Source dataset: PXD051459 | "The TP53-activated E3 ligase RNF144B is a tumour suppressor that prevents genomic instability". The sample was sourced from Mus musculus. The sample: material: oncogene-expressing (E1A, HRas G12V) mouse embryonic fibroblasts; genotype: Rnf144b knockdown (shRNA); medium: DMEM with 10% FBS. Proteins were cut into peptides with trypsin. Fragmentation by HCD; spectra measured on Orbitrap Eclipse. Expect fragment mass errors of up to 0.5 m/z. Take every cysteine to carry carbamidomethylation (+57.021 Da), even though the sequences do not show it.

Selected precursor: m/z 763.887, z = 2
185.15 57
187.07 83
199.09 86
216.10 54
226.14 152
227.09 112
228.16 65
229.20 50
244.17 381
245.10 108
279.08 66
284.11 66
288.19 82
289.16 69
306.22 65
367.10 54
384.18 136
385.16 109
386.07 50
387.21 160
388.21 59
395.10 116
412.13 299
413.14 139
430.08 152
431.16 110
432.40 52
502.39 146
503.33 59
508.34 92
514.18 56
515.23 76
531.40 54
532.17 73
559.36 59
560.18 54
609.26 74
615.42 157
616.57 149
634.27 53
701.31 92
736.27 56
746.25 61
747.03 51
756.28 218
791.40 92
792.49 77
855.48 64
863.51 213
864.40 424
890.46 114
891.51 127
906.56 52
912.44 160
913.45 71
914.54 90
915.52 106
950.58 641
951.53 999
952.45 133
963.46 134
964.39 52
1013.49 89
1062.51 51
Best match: ENWFSTFLDVLR (99%)
Chemical formula: C72H103N17O20
Calculated mass: 1525.7565 Da
Bond coverage: 8 of 11
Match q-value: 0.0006
Protein: Interferon-induced helicase C domain-containing protein 1 (Ifih1, Q8R5F7)
Location: 175-186
Organism: Mus musculus
Neutral mass: 1525.759 Da
Labelled peaks:
- 950.58: y8
- 244.17: b2
- 412.13: b3-H2O
- 863.51: y7
- 912.44: b7
- 387.21: y3
- 615.42: y5
- 226.14: b2-H2O
- 430.08: b3
- 502.39: y4
- 288.19: y2
- 913.45: b7 isotope
- 503.33: y4 isotope
- 559.36: b4-H2O
- 388.21: y3 isotope
- 216.10: a2